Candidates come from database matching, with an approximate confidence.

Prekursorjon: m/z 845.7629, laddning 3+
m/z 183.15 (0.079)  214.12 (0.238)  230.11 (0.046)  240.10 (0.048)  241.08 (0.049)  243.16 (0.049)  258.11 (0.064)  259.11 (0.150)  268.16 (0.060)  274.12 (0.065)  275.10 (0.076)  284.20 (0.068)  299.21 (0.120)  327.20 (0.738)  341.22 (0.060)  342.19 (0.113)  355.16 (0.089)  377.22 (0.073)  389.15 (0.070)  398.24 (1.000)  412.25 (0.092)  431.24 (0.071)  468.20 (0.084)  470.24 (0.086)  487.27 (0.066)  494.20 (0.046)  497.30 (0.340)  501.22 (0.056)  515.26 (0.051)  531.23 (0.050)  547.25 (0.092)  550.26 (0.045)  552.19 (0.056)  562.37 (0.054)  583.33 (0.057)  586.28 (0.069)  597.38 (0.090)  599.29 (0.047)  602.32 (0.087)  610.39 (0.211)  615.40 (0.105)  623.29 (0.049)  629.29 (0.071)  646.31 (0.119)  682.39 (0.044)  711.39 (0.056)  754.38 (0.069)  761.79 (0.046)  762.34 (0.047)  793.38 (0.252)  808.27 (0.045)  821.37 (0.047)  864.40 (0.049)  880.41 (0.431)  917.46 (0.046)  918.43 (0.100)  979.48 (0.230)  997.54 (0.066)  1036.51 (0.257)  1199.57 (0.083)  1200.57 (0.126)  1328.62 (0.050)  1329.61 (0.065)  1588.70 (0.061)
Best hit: (carb)-GIIAVLQPIMQEYGVSFVNEER (strong)
Formula: C113H179N29O35S | Theoretical neutral mass: 2534.2839 Da | Bond coverage: 13 of 21 | Protein's organism: Rattus norvegicus | Precursor neutral mass: 2534.267 Da | Order not fixed by the main ion series: G1-I2, Q7-Q11, N19-R22
Labelled peaks: b(2) = 214.12, y(4) 2+ = 274.12, int IAV = 284.20, a(3) = 299.21, b(3) = 327.20, int MQE = 389.15, b(4) = 398.24, int QPIM = 470.24, b(5) = 497.30, y(4) = 547.25, b(6) = 610.39, y(5)-NH3 = 629.29, y(5) = 646.31, y(6) = 793.38, y(7) = 880.41, y(8) = 979.48, y(9) = 1036.51, y(10) = 1199.57, y(11) = 1328.62

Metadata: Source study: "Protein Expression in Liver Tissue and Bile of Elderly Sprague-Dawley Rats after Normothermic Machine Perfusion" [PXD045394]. Taxonomy: Rattus norvegicus. Sample conditions: strain: Sprague-Dawley; material: liver tissue. The protease here was trypsin. Acquisition instrument: impact II.